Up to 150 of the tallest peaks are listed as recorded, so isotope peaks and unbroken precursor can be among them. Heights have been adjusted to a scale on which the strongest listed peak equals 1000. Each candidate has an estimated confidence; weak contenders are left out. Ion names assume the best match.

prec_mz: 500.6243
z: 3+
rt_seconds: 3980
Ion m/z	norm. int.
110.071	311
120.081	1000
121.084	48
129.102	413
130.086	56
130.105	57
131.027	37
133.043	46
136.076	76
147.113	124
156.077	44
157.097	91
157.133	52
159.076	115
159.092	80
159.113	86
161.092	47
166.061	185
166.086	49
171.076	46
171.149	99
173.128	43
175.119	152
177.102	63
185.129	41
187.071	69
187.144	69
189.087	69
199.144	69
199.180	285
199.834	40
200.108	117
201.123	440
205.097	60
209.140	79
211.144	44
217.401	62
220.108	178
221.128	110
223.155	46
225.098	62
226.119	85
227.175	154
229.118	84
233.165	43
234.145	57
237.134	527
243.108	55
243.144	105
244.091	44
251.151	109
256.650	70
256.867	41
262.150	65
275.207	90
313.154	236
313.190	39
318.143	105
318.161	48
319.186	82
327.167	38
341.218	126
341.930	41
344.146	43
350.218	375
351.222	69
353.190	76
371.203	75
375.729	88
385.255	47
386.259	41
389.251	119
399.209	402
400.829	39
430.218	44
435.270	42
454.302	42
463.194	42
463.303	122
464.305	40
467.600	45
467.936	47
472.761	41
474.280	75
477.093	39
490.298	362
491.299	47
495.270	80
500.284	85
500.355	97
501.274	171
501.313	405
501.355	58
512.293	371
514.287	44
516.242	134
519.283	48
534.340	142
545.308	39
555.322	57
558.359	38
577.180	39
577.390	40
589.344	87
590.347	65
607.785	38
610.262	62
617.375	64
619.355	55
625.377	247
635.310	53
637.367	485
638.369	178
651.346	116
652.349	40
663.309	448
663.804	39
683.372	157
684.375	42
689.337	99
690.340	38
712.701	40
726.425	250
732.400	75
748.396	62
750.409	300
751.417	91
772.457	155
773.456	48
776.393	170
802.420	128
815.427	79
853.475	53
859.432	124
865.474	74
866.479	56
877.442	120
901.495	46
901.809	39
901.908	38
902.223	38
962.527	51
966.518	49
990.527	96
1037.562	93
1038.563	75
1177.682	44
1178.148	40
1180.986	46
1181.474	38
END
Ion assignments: 147.113 y1, 275.207 y2, 389.251 y3, 490.298 y4, 637.367 y5, 319.186 y5^2+, 375.729 y6^2+, 865.474 y7, 966.518 y8, 1037.562 y9, 519.283 y9^2+, 467.600 y12^3+, 237.134 b2, 350.218 b3, 463.303 b4, 534.340 b5, 750.409 b7, 129.102 y1-H2O, 130.086 y1-NH3, 619.355 y5-H2O, 617.375 b6-H2O, 732.400 b7-H2O, 209.140 a2, 435.270 internal HLIA, 110.071 imm H, 120.081 imm F, 121.084 imm F isotope, 130.105 y1-H2O isotope, 351.222 b3 isotope, 464.305 b4 isotope, 467.936 y12^3+ isotope, 491.299 y4 isotope, 638.369 y5 isotope, 751.417 b7 isotope, 866.479 y7 isotope, 1038.563 y9 isotope
Putative peptide: VHLIATDIFTNKK (confidence 99%)
Modifications: none
Explained intensity: 36%
Backbone bonds with an ion: 12 of 12
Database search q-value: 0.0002
Measured neutral mass: 1498.851 Da
Order taken from the database: none
Looks chimeric with: TREEFLTLIHSR (3+), giving 175.119 y1, 262.150 y2, 399.209 y3, 512.293 y4, 516.242 b4, 625.377 y5, 663.309 b5, 726.425 y6, 776.393 b6, 877.442 b7, 990.527 b8

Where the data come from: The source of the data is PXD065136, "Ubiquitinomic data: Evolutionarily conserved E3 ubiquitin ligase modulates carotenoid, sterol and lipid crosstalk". Organism(s): Phaffia rhodozyma. Peptides were generated by digestion with trypsin. Which instrument and fragmentation? Q Exactive HF-X and HCD.